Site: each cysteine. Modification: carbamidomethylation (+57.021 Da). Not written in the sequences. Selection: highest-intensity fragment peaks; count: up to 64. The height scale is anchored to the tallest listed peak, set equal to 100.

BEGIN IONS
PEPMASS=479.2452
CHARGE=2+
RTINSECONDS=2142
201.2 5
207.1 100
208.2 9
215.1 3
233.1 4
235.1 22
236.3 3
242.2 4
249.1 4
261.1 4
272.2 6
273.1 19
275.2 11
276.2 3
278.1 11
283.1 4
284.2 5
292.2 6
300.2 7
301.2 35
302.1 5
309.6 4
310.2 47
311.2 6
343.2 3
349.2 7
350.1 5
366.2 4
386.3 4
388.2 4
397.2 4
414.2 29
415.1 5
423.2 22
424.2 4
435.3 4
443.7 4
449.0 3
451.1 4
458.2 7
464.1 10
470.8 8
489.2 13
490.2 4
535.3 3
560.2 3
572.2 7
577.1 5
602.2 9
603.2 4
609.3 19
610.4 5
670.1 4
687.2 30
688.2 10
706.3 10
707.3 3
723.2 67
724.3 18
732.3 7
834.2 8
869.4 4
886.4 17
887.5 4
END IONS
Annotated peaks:
310.2 y2 +YK
423.2 y3 +I
609.3 y4 +W
723.2 y5 +N
886.4 y6 +Y
443.7 y6++
235.1 b2 +AY
349.2 b3 +N
535.3 b4 +W
292.2 y2-H2O
706.3 y5-NH3
207.1 a2
424.2 y3 isotope
610.4 y4 isotope
707.3 y5-NH3 isotope
724.3 y5 isotope
887.5 y6 isotope
Proposed sequence: AYNWIYK [firm, 99%]
Modified residues: none
Precursor mass error: +0.3 ppm
Cleavages seen: 5 of 6
Species: Bacillus subtilis
Residues the ladder does not order: Y6-K7

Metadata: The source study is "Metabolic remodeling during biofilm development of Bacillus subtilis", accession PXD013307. Source species: Bacillus subtilis subsp. subtilis NCIB 3610 = ATCC 6051 = DSM 10. Experimental condition: strain: NCIB 3610; material: pellicle biofilm cells; time: 32 h. Peptides were produced with trypsin as the protease. Fragmented using HCD. Fragment tolerance: 0.5 m/z.